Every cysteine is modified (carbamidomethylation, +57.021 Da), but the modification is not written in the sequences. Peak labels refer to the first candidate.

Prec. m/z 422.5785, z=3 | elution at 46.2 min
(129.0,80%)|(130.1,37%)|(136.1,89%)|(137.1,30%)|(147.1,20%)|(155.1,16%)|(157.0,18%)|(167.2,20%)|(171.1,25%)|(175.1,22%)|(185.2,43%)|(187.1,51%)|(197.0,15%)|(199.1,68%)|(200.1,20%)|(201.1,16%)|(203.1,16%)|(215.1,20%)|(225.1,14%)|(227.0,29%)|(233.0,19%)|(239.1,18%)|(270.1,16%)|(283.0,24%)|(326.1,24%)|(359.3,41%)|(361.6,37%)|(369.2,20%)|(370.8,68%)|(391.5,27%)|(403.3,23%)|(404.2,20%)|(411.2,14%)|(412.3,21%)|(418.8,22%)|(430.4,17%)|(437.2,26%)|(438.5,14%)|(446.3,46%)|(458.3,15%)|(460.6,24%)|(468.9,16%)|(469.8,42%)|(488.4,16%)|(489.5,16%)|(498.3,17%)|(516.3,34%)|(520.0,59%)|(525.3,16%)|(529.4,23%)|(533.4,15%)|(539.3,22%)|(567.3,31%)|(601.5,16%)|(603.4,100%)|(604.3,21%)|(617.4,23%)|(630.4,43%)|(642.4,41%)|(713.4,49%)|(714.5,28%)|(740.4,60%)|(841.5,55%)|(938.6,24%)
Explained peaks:
* 185.2 = y1
* 369.2 = y3
* 516.3 = y4
* 603.4 = y5
* 740.4 = y6
* 370.8 = y6^2+
* 841.5 = y7
* 938.6 = y8
* 469.8 = y8^2+
* 167.2 = y1-18
* 199.1 = a2
* 604.3 = y5 isotope
Potential peptides:
#1 LLTPTHSFLAR(+10): almost certain, 99%
PTMs: a heavy SILAC label on R11
Elemental formula: C52[13C]6H94N12[15N]4O15
Precursor error: -2.4 ppm
Bonds covered: 7 of 10
Protein's organism: Homo sapiens

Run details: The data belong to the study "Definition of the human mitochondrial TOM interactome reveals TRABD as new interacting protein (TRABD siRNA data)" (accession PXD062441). The sample originates from Homo sapiens. The sample: strain: HEK293 Flp-In T-REx; material: whole cell lysate; medium: SILAC DMEM high glucose with 10% dialyzed FBS; time: 72 h after siRNA transfection; silac mix: TRABD siRNA versus non-targeting siRNA. Proteins were cut into peptides with trypsin. For these measurements the instrument was Orbitrap Ascend and fragmentation was done by HCD. Fragment tolerance: 0.5 m/z.